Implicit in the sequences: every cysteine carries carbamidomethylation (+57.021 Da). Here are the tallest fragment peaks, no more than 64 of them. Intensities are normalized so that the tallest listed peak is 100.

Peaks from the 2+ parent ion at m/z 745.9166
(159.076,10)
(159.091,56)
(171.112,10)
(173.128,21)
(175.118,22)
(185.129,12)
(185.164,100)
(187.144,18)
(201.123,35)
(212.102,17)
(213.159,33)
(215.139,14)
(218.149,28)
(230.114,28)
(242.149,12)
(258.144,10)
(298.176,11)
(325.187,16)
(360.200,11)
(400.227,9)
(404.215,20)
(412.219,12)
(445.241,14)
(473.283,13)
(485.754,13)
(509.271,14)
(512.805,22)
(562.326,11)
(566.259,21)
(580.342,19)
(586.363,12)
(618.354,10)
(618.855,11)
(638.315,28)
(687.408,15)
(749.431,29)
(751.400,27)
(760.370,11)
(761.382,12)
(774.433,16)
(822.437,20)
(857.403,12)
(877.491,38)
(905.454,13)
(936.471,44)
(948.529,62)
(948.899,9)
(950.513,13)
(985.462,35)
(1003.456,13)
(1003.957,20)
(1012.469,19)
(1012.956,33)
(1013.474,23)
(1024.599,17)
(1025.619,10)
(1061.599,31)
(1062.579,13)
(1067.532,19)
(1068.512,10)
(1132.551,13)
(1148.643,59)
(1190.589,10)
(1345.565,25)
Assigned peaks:
175.118: y1
360.200: y3
473.283: y4
586.363: y5
749.431: y6
877.491: y7
948.529: y8
1061.599: y9
1148.643: y10
230.114: b3
212.102: b3-H2O
325.187: b4-H2O
412.219: b5-H2O
Rank 1: AASISLAQYLINAR
Match probability: 99%
Modifications: none | Calculated mass: 1489.8253 Da | Error: -4.4 ppm | Backbone bonds with an ion: 10 of 13 | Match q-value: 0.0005 | Protein match: Poly(rC)-binding protein 1 (Pcbp1, G3HXL1) | Location: 333-346 | Protein's organism: Cricetulus griseus | Neutral mass: 1489.819 Da | Specificity: one end was not made by the enzyme | Order not shown by the fragments: A1-S3, N12-A13

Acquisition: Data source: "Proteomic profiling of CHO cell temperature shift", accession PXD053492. This sample is of Cricetulus griseus origin. Experimental condition: strain: CHO-K1 (monoclonal antibody producing); material: cells; medium: SFM-II; treatment: temperature shift to 31 °C. For digestion, trypsin was used. Instrument: Orbitrap Eclipse; fragmentation: HCD.